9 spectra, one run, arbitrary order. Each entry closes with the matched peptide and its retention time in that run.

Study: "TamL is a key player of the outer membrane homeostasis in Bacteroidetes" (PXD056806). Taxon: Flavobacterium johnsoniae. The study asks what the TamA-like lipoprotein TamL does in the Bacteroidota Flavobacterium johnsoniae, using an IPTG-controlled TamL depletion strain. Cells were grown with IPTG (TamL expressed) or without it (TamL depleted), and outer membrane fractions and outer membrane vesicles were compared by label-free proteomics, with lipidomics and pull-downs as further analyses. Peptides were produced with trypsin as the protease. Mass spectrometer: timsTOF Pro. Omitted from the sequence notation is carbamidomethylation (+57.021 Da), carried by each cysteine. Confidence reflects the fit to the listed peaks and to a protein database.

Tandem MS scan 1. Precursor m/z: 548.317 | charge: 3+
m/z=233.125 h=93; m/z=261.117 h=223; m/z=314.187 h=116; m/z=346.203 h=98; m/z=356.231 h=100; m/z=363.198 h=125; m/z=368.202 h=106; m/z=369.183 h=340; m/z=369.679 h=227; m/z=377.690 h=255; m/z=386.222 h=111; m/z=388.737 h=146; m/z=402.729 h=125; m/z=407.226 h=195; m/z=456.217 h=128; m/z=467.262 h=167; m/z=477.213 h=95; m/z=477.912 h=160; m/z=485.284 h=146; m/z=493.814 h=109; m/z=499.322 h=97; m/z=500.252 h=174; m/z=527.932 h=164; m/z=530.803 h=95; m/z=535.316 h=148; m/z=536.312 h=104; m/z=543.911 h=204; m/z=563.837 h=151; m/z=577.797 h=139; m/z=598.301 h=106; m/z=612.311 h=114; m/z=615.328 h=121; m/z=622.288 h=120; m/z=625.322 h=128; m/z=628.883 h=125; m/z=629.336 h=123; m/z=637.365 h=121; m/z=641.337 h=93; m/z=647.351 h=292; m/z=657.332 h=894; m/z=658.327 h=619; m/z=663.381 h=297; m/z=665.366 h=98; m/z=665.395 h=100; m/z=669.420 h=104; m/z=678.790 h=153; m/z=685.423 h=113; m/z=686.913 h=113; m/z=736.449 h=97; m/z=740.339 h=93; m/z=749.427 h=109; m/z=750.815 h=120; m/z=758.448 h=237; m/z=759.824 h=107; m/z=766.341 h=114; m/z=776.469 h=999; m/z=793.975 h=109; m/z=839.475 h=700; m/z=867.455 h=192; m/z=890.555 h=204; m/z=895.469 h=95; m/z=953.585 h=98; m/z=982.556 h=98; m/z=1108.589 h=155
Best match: GDTLRNPLIQKPYK (confidence 99%)
Annotated peaks: 407.226 (y3); 535.316 (y4); 663.381 (y5); 776.469 (y6); 388.737 (y6++); 493.814 (y8++); 628.883 (y10++); 685.423 (y11++); 657.332 (b6); 377.690 (b7++); 867.455 (b8); 485.284 (y8-NH3++); 369.183 (b4-H2O); 629.336 (a6); 839.475 (a8); 368.202 (int. RNP)
Elution time: 36.3 minutes

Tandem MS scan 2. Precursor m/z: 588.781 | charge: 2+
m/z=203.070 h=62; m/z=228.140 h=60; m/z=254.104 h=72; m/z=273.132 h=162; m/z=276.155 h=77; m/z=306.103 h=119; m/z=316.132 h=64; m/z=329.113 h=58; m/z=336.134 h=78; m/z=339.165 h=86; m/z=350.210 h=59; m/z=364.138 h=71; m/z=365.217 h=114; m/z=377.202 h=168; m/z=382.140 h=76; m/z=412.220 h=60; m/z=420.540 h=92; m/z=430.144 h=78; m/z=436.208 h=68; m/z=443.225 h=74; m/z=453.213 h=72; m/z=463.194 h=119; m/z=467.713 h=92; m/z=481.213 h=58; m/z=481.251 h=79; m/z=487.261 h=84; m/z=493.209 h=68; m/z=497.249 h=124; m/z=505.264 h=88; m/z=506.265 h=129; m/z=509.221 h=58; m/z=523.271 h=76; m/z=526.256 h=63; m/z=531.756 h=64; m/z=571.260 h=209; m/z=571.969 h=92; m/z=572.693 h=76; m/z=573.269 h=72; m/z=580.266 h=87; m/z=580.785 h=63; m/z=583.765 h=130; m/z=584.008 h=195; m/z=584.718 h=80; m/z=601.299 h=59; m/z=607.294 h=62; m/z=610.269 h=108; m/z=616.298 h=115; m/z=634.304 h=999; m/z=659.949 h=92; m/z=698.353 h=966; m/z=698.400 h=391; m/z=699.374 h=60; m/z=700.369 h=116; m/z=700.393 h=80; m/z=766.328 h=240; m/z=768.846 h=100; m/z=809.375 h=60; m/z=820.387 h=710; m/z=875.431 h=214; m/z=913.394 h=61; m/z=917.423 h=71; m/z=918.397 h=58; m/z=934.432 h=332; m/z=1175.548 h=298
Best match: ELNWEQTEK (confidence 99%)
Annotated peaks: 276.155 (y2); 377.202 (y3); 505.264 (y4); 634.304 (y5); 820.387 (y6); 934.432 (y7); 467.713 (y7++); 616.298 (y5-H2O); 339.165 (b3-H2O); 580.266 (precursor-NH3++)
Elution time: 30.6 minutes

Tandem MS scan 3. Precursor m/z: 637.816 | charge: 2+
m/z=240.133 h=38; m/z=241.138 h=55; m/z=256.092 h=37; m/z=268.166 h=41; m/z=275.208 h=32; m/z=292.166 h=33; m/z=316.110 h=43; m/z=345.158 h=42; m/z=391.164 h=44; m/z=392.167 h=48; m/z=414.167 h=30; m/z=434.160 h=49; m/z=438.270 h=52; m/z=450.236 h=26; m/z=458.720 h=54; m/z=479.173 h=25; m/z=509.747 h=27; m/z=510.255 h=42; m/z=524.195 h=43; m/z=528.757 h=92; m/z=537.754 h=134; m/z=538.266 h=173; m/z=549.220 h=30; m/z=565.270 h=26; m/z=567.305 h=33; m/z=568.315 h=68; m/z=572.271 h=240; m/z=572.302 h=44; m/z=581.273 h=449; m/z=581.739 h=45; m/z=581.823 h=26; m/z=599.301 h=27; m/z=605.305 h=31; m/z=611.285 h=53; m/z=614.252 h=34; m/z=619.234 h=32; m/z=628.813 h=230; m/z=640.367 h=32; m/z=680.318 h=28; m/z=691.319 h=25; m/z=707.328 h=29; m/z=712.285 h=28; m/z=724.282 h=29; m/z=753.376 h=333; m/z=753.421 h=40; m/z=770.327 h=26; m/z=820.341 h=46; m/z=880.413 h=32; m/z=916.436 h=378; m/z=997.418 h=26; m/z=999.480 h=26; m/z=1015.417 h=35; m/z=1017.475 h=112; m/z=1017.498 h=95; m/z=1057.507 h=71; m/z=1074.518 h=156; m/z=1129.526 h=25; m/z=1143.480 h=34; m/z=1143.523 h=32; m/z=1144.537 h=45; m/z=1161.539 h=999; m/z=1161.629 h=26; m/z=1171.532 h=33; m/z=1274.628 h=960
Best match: LSGTYDAEYKK (confidence 99%)
Annotated peaks: 275.208 (y2); 438.270 (y3); 567.305 (y4); 753.376 (y6); 916.436 (y7); 458.720 (y7++); 1017.498 (y8); 1074.518 (y9); 537.754 (y9++); 1161.539 (y10); 581.273 (y10++); 999.480 (y8-H2O); 528.757 (y9-H2O++); 1143.523 (y10-H2O); 1144.537 (y10-NH3); 572.271 (y10-H2O++); 240.133 (b3-H2O); 628.813 (precursor-H2O++); 1274.628 (precursor); 292.166 (int. YK); 316.110 (int. DAE); 479.173 (int. YDAE)
Elution time: 13.3 minutes

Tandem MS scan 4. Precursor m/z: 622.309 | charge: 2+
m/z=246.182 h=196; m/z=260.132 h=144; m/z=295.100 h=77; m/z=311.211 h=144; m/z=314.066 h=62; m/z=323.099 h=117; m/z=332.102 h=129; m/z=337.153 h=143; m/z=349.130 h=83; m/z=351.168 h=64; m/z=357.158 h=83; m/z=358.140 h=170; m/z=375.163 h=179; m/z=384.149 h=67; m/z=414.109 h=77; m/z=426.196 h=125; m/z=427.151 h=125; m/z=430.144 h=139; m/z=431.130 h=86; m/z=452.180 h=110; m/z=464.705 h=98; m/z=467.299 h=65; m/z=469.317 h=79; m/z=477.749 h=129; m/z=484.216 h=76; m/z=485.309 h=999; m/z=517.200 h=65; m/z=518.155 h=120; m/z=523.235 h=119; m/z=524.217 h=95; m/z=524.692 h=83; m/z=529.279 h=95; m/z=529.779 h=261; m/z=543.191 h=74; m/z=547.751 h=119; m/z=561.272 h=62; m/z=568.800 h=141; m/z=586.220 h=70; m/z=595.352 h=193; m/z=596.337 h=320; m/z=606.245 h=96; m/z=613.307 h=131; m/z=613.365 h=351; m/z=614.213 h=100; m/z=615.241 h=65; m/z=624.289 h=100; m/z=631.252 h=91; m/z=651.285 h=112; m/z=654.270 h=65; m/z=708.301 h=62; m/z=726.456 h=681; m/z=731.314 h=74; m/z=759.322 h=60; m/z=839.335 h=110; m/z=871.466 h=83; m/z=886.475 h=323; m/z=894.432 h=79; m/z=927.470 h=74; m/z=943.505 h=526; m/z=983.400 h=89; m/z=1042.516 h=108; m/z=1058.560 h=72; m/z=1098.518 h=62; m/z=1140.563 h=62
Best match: DANGCIQPAAVK (confidence 99%)
Annotated peaks: 246.182 (y2); 485.309 (y5); 613.365 (y6); 726.456 (y7); 886.475 (y8); 943.505 (y9); 529.279 (y10++); 358.140 (b4); 631.252 (b6); 759.322 (b7); 596.337 (y6-NH3); 614.213 (b6-NH3); 839.335 (b8-NH3); 731.314 (a7); 613.307 (precursor-H2O++); 332.102 (int. NGC)
Elution time: 20.8 minutes

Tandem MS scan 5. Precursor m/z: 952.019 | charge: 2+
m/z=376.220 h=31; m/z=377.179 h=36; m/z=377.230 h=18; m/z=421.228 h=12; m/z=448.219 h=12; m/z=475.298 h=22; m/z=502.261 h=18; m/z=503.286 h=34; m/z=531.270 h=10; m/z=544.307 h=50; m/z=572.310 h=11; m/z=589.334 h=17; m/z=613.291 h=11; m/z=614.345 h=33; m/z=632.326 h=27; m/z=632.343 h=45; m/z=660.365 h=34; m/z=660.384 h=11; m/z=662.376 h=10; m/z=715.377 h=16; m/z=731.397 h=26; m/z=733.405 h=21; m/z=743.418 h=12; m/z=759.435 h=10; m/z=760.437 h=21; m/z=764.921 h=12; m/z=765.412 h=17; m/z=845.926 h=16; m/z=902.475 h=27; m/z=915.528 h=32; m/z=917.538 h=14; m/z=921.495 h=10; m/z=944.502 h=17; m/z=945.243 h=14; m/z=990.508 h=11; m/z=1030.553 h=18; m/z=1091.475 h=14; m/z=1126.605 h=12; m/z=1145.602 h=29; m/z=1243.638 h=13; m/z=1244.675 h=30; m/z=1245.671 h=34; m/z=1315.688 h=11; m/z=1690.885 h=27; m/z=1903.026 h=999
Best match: VIYVNAVNDALVEEAKR (confidence 99%)
Annotated peaks: 503.286 (y4); 632.343 (y5); 731.397 (y6); 915.528 (y8); 1030.553 (y9); 1243.638 (y11); 1690.885 (y15); 845.926 (y15++); 902.475 (y16++); 376.220 (b3); 475.298 (b4); 589.334 (b5); 660.365 (b6); 759.435 (b7); 1126.605 (y10-H2O); 572.310 (b5-NH3); 1903.026 (precursor)
Elution time: 62.6 minutes

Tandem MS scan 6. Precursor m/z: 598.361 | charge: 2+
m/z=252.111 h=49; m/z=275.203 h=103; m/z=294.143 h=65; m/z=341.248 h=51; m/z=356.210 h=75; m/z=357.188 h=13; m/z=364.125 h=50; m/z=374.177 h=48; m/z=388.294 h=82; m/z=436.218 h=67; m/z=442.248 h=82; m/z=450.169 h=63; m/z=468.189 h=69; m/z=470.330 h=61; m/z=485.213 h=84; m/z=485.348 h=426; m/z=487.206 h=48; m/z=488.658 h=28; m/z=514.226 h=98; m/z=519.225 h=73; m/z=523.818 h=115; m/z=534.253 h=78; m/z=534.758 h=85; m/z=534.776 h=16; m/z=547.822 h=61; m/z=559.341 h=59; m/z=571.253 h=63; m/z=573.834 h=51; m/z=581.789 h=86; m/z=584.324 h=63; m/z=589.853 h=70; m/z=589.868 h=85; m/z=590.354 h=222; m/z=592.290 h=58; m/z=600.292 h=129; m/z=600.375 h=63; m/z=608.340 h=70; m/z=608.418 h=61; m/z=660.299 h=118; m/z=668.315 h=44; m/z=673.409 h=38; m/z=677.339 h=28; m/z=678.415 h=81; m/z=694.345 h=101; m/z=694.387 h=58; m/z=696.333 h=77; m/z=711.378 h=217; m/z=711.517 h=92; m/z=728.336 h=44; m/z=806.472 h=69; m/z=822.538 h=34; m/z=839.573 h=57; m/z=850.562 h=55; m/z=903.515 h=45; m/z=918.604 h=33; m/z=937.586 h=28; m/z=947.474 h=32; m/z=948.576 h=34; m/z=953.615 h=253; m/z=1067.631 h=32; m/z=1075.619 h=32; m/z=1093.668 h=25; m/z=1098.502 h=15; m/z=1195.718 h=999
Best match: NQNQLLPLKK (confidence 99%)
Annotated peaks: 388.294 (y3); 485.348 (y4); 711.517 (y6); 839.573 (y7); 953.615 (y8); 485.213 (b4); 711.378 (b6); 822.538 (y7-NH3); 468.189 (b4-NH3); 694.345 (b6-NH3); 903.515 (b8-H2O); 589.853 (precursor-NH3++); 1195.718 (precursor)
Elution time: 31.0 minutes

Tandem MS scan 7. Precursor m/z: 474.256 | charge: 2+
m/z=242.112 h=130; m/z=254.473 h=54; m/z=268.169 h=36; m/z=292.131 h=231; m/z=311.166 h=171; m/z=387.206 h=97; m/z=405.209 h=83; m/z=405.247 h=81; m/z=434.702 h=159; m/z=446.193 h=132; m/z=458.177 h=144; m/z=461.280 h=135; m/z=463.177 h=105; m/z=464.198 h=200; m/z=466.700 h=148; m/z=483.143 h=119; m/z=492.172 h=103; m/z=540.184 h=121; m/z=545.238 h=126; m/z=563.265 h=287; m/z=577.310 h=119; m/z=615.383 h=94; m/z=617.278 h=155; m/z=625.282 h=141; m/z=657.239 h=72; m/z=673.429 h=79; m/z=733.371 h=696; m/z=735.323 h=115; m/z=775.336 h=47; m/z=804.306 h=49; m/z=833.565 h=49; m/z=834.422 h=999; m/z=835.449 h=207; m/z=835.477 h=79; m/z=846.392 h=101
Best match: ITGIVSDDK (confidence 99%)
Annotated peaks: 464.198 (y4); 563.265 (y5); 733.371 (y7); 834.422 (y8); 446.193 (y4-H2O)
Elution time: 20.2 minutes

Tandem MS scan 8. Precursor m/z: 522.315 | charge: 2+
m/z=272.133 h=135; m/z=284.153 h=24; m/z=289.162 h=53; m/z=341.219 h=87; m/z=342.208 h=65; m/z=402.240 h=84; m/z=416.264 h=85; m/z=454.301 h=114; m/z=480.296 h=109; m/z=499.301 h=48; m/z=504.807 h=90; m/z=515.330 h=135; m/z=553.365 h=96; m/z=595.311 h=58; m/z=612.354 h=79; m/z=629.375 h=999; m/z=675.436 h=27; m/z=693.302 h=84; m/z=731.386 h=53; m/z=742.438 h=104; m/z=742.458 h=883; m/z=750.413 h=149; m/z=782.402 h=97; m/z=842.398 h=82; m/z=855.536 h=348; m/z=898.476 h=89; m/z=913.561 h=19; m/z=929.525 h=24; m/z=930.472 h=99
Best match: STIINLLNR (confidence 99%)
Annotated peaks: 289.162 (y2); 402.240 (y3); 515.330 (y4); 629.375 (y5); 742.458 (y6); 855.536 (y7); 272.133 (y2-NH3); 612.354 (y5-NH3); 341.219 (int. IIN); 454.301 (int. IINL)
Elution time: 65.1 minutes

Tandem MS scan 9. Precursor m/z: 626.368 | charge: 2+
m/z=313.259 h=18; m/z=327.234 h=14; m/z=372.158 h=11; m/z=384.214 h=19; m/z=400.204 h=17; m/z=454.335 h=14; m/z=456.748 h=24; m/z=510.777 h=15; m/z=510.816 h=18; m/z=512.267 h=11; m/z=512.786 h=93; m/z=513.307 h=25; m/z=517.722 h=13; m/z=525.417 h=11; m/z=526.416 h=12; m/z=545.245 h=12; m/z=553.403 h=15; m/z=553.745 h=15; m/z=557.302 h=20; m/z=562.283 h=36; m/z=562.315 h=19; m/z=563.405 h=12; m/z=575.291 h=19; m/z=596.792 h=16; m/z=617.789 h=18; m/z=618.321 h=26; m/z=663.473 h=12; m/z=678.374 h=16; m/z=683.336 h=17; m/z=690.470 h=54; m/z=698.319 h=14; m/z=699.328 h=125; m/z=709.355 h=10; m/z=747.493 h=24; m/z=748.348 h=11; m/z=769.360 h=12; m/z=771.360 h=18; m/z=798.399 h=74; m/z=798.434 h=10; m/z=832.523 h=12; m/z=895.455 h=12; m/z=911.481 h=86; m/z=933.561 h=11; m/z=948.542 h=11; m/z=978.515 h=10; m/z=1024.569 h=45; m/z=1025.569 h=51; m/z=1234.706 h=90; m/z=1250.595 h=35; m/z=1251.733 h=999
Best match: KVLLVHGWSGR (confidence 99%)
Annotated peaks: 562.283 (y5); 699.328 (y6); 798.399 (y7); 911.481 (y8); 1024.569 (y9); 512.786 (y9++); 562.315 (y10++); 454.335 (b4); 553.403 (b5); 690.470 (b6); 747.493 (b7); 933.561 (b8); 545.245 (y5-NH3); 313.259 (a3); 1251.733 (precursor); 1025.569 (y9 M+1)
Elution time: 32.5 minutes